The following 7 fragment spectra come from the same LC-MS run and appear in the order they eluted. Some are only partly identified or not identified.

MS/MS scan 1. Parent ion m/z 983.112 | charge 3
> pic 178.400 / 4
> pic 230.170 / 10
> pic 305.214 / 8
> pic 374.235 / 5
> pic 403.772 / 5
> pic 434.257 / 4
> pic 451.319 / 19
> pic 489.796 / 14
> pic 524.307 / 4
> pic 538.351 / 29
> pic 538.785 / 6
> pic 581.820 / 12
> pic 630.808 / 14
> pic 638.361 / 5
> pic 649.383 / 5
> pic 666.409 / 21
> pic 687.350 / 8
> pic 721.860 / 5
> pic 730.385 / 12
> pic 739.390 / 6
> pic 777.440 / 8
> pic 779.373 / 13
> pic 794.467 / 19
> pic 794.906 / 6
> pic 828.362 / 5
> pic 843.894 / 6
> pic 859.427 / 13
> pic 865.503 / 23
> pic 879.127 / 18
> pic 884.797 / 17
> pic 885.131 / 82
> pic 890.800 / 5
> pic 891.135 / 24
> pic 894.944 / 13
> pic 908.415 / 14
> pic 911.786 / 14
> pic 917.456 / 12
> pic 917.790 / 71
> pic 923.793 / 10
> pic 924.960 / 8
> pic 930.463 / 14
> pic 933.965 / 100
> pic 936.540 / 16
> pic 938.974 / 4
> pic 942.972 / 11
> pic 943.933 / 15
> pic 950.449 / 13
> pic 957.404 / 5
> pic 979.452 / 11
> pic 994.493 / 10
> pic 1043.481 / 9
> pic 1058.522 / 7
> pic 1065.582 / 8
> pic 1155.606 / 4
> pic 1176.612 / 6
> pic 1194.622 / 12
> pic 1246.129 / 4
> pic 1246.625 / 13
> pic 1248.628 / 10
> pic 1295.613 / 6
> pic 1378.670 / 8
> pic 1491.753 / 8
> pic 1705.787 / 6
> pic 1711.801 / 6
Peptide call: (tmtpro)-S(ph)K(tmtpro)GDS(ph)DIS(ph)DEEAAQQSK(tmtpro) [0.99]
Ion assignments:
ion	m/z
y1	451.319
y2	538.351
y3	666.409
y4	794.467
y5	865.503
y6	936.540
y7	1065.582
y8	1194.622
b4++	538.785
y3-NH3	649.383
y4-NH3	777.440
y8-H2O	1176.612
y10-H3PO4	1378.670
y11-H3PO4	1491.753
b2-H3PO4++	403.772
b4-H3PO4++	489.796
b6-H3PO4++	630.808
b7-H3PO4++	687.350
b9-H3PO4++	828.362
b11-H3PO4++	957.404
precursor-H3PO4+++	950.449
cleaved tag	305.214

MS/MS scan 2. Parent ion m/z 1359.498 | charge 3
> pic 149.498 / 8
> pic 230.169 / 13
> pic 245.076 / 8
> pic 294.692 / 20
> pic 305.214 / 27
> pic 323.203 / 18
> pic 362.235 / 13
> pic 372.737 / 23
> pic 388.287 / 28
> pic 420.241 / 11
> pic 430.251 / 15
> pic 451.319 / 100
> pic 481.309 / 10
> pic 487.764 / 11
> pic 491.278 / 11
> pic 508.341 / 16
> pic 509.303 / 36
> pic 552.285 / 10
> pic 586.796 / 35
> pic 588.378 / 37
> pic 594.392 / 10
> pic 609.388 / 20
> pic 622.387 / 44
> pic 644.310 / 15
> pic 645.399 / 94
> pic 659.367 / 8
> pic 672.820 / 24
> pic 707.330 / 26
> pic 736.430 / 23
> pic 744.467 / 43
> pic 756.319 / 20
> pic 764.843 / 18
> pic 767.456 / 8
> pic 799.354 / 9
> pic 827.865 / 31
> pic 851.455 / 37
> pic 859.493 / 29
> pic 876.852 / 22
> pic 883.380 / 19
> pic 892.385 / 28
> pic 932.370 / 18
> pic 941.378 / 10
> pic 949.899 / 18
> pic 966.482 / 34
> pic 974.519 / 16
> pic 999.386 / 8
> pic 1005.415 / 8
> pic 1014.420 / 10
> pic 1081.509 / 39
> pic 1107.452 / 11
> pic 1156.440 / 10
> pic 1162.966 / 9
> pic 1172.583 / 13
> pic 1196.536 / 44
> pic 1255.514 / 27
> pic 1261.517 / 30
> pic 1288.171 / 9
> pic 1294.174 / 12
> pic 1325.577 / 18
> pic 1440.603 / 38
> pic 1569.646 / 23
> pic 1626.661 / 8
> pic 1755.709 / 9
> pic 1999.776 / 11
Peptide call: (tmtpro)-GFINDDDDEDEGEEDEGS(ph)DS(ph)GDS(ph)EDDVGHK(tmtpro) [0.90]
Ion assignments:
ion	m/z
y1	451.319
y2	588.378
y2++	294.692
y3	645.399
y3++	323.203
y4	744.467
y4++	372.737
y5	859.493
y5++	430.251
y6	974.519
y6++	487.764
y7++	552.285
b1	362.235
b2	509.303
b3	622.387
b4	736.430
b5	851.455
b6	966.482
b7	1081.509
b8	1196.536
b9	1325.577
b10	1440.603
b11	1569.646
b12	1626.661
b13	1755.709
b15	1999.776
y8-H3PO4	1172.583
y8-H3PO4++	586.796
y9-H3PO4++	644.310
y10-H3PO4++	672.820
y11-H3PO4++	756.319
a2	481.309
a3	594.392
int(DE)	245.076
cleaved tag	305.214

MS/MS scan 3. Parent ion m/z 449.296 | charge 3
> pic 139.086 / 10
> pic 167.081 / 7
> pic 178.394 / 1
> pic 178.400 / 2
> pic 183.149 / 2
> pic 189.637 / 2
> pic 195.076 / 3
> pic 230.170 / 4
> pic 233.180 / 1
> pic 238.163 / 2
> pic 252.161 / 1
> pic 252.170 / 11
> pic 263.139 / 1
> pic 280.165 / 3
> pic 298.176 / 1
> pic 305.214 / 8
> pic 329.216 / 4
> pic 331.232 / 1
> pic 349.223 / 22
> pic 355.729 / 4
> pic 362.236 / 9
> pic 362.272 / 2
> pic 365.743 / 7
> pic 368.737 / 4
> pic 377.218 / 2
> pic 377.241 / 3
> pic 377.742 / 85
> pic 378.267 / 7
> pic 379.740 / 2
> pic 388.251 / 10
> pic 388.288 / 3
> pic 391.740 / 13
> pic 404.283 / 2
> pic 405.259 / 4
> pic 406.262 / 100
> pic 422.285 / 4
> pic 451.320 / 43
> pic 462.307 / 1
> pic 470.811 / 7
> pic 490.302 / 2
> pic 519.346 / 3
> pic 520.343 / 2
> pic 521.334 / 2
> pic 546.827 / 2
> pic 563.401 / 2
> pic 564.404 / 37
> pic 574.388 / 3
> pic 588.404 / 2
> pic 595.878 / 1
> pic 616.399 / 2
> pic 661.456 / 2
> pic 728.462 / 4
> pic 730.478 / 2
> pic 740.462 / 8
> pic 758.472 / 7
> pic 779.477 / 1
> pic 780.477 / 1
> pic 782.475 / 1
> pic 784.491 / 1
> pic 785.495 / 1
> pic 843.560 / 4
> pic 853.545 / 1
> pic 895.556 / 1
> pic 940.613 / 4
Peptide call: (tmtpro)-TPIS(-h2o)PLK(tmtpro) [0.85]; else (tmtpro)-TPLS(-h2o)PLK(tmtpro) [0.05]
Ion assignments, assuming the first:
ion	m/z
y1	451.320
y2	564.404
y3	661.456
y3++	331.232
y4	730.478
y4++	365.743
y5	843.560
y5++	422.285
y6	940.613
y6++	470.811
b1	406.262
b3	616.399
b5	782.475
b6	895.556
a1	378.267
a3	588.404
int(S(-h2o)P-CO)	139.086
int(S(-h2o)P)	167.081
int(PIS(-h2o))	280.165
int(PIS(-h2o)P)	377.218
int(PIS(-h2o)PL)	490.302
cleaved tag	305.214

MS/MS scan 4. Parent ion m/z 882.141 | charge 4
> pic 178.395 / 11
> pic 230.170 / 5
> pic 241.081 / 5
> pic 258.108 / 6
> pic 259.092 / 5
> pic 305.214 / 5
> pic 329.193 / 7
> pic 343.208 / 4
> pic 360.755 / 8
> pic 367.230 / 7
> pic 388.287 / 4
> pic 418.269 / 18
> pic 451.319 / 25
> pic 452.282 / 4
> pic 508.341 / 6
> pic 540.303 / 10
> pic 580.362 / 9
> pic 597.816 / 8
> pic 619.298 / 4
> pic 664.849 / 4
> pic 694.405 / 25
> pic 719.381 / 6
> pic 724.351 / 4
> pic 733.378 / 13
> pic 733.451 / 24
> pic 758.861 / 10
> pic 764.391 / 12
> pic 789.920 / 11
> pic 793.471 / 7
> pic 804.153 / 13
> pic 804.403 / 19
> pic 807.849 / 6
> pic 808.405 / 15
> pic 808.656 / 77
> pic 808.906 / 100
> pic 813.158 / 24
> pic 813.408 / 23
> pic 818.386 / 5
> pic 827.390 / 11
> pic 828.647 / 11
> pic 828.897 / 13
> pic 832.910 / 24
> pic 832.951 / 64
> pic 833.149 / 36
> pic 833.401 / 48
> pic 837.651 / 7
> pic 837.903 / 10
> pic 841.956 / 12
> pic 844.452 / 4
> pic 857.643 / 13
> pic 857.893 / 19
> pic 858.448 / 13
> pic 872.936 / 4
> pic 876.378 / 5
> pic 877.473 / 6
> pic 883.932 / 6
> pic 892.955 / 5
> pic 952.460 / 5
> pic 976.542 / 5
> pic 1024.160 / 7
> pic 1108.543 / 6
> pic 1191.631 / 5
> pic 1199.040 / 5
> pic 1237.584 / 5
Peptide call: (tmtpro)-NMVDLVNTHHLHS(ph)S(ph)S(ph)DDEDDRLK(tmtpro) [0.98]
Ion assignments:
ion	m/z
y1	451.319
y3++	360.755
y4++	418.269
y6++	540.303
y7++	597.816
b4	764.391
b5	877.473
b6	976.542
b8	1191.631
b9++	664.849
b10++	733.378
b11++	789.920
b12++	858.448
b13-H3PO4++	892.955
precursor-H3PO4++++	857.643
cleaved tag	305.214
precursor-H3PO4++++ isotope	857.893

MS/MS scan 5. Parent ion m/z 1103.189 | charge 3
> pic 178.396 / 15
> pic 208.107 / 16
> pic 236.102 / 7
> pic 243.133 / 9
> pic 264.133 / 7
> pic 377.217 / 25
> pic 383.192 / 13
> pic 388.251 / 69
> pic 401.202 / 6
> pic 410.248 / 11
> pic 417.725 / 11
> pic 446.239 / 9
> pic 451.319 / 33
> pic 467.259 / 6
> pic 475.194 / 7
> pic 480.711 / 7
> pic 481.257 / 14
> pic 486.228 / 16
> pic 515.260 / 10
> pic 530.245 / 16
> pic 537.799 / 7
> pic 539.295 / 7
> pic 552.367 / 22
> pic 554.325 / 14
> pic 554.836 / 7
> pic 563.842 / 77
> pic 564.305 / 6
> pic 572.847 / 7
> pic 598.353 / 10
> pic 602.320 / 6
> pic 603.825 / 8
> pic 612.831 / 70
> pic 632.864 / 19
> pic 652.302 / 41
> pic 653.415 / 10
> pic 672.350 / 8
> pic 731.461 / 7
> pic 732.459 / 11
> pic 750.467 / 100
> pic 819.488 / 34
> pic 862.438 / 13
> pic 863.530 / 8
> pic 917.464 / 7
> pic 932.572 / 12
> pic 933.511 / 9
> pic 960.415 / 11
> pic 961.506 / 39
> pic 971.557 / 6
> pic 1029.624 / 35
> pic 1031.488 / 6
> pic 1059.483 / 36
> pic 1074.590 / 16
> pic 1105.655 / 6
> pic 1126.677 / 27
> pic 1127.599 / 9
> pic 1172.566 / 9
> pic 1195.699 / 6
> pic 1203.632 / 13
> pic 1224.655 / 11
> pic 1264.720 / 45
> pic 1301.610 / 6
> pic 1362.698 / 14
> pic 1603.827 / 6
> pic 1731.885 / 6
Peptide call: (tmtpro)-T(ph)PS(ph)PLVLEGTIEQSS(ph)PPLS(ph)PTTK(tmtpro) [0.75]; else (tmtpro)-T(ph)PS(ph)PLVLEGTIEQS(ph)SPPLS(ph)PTTK(tmtpro) [0.25]
Ion assignments, assuming the first:
ion	m/z
y1	451.319
y2	552.367
y3	653.415
y4	750.467
y5	917.464
y7	1127.599
y7++	564.305
y8	1224.655
y8++	612.831
b1	486.228
b5	960.415
b6	1059.483
b7	1172.566
b8	1301.610
y4-H2O	732.459
y5-H3PO4	819.488
y5-H3PO4++	410.248
y6-H3PO4	932.572
y7-H3PO4	1029.624
y8-H3PO4	1126.677
y8-H3PO4++	563.842
y8-H2O++	603.825
b3-H3PO4	652.302
b5-H3PO4	862.438
b6-H3PO4	961.506
b7-H3PO4	1074.590
b8-H3PO4	1203.632
b12-H3PO4	1603.827
b13-H3PO4	1731.885
a6	1031.488
int(LE)	243.133
int(LEGT)	401.202
int(PS(ph)PL)	475.194

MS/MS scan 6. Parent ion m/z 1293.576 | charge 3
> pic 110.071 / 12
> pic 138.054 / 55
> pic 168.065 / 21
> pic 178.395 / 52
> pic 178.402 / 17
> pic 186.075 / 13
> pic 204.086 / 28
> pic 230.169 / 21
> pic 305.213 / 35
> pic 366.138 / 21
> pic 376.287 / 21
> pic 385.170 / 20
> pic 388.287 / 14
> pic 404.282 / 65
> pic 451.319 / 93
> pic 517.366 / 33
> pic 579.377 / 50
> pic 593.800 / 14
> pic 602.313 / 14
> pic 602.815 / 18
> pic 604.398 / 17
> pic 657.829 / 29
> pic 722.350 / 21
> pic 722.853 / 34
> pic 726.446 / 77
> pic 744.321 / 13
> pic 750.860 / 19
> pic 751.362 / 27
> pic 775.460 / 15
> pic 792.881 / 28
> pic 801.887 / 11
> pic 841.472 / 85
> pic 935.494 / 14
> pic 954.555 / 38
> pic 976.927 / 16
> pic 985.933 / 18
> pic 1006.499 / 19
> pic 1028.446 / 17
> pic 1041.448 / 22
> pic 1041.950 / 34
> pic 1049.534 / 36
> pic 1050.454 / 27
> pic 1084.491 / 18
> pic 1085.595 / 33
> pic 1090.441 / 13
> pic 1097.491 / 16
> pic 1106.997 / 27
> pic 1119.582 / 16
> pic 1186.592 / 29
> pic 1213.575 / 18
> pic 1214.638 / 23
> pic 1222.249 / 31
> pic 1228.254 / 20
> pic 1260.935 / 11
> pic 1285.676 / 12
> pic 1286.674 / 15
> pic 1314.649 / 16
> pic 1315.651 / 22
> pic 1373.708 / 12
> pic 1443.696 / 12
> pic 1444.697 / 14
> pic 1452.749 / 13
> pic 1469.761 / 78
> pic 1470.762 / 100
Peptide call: (tmtpro)-VLSGNC(cam)NHQEGTS(ph)S(ph)DDELPSAEMIDFQK(tmtpro) with an M+2 precursor [0.60]; else (tmtpro)-VLSGNC(cam)NHQEGT(ph)SS(ph)DDELPSAEMIDFQK(tmtpro) with an M+2 precursor [0.20]; else (tmtpro)-VLSGNC(cam)NHQEGT(ph)S(ph)SDDELPSAEMIDFQK(tmtpro) with an M+2 precursor [0.15]
Ion assignments, assuming the first:
ion	m/z
y1	451.319
y2	579.377
y3	726.446
y4	841.472
y5	954.555
y6	1085.595
y7	1214.638
y8	1285.676
y10	1469.761
b1	404.282
b2	517.366
b3	604.398
b5	775.460
b6	935.494
b7	1049.534
b8	1186.592
b8++	593.800
b9	1314.649
b9++	657.829
b10	1443.696
b10++	722.350
b11++	750.860
a1	376.287
int(PSAE)	385.170
immonium H	110.071
cleaved tag	305.213
b10++ isotope	722.853
b11++ isotope	751.362
y8 isotope	1286.674
b9 isotope	1315.651
b10 isotope	1444.697
y10 isotope	1470.762

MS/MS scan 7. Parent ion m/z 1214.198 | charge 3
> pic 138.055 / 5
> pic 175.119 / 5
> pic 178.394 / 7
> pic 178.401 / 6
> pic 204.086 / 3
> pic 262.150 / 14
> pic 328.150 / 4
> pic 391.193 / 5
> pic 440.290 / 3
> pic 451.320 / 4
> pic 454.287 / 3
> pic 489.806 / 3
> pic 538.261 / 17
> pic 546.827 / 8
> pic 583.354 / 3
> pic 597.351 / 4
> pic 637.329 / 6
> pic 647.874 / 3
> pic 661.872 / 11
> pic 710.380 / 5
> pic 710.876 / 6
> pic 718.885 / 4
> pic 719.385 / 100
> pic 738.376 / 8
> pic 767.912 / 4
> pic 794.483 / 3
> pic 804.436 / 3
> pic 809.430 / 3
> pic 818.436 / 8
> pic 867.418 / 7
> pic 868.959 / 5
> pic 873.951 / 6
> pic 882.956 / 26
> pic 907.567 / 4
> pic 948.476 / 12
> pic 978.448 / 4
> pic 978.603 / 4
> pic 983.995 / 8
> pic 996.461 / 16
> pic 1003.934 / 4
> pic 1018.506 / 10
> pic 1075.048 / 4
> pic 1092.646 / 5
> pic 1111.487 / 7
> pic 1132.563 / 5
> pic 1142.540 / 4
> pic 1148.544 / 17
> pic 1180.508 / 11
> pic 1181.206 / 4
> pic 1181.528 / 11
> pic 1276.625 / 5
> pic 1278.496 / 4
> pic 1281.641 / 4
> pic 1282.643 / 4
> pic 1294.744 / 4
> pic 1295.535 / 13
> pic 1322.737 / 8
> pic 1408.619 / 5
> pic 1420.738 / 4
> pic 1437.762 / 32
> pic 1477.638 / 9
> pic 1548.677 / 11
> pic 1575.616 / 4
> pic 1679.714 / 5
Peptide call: (tmtpro)-RYGLLANTEDPTEMAS(ph)LDS(ph)DEETVFESR with an M+1 precursor [0.99]
Ion assignments:
ion	m/z
y1	175.119
y2	262.150
y3	391.193
y4	538.261
y5	637.329
y6	738.376
y7	867.418
y8	996.461
y9	1111.487
y10	1278.496
b4	794.483
b5	907.567
b5++	454.287
b6	978.603
b6++	489.806
b7	1092.646
b7++	546.827
b8++	597.351
b9	1322.737
b9++	661.872
b10	1437.762
b10++	719.385
b11++	767.912
b12++	818.436
b13++	882.956
b14++	948.476
b15++	983.995
y8-H2O	978.448
y10-H3PO4	1180.508
y11-H3PO4	1295.535
y12-H3PO4	1408.619
y13-H3PO4	1575.616
b10-NH3	1420.738
b10-H2O++	710.380
b10-NH3++	710.876
b12-H2O++	809.430
b13-H2O++	873.951
b16-H3PO4++	1018.506
b17-H3PO4++	1075.048
b18-H3PO4++	1132.563
a9	1294.744
precursor-H3PO4+++	1181.206
int(PTE)	328.150

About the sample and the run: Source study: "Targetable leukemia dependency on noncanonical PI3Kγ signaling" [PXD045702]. The origin of the sample is Homo sapiens. Urea lysis, reduction/alkylation, LysC/trypsin digestion, TMTpro-18plex labelling, Fe-NTA phosphopeptide enrichment (mini-phos), StageTip desalting; nanoLC on Accucore C18 column, Orbitrap Fusion Lumos with FAIMSpro, high-resolution MS2. Sample details: extract: phosphopeptide enrichment (Fe-NTA). Digestion was done with trypsin. Tandem mass spectra were obtained on Orbitrap Fusion Lumos by means of HCD fragmentation.